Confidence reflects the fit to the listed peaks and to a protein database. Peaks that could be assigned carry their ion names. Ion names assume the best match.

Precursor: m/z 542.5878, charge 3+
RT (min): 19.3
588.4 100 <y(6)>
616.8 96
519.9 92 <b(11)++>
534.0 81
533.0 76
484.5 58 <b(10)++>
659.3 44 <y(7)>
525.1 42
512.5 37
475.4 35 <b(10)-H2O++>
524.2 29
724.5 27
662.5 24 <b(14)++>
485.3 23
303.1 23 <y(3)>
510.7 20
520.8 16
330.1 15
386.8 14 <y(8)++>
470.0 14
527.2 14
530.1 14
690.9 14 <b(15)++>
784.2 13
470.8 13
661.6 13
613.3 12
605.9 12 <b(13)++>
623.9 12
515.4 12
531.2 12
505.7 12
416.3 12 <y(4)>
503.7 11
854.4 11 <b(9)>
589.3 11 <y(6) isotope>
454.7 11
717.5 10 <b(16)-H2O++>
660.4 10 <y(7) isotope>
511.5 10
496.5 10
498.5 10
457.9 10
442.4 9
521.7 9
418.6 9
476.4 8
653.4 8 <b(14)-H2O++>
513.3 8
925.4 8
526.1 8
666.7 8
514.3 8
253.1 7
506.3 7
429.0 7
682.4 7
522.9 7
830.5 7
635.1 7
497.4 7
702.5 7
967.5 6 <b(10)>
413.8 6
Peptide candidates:
- GSDVHDDGAIAGDLGAR (secure, 99%)
Modifications: none
Elemental formula: C65H104N22O27
Calculated monoisotopic mass: 1624.7441 Da
Error: -1.6 ppm
Matched intensity: 37%
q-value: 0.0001
Protein: Uncharacterized protein (Tb08.5H5.930, Q57UG8)
Protein's organism: Trypanosoma brucei
Neutral mass: 1624.742 Da
Order not shown by the fragments: G1-A9, G12-D13, A16-R17

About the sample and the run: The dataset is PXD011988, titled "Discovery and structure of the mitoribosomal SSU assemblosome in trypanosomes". Material from Trypanosoma brucei brucei TREU927 was analysed. Sample conditions: strain: TREU927; material: affinity-purified mitoribosomal small subunit assembly intermediate. The proteins were cleaved with trypsin. The instrument was LTQ Orbitrap Elite. The fragment scans are low resolution (about ±0.5 m/z).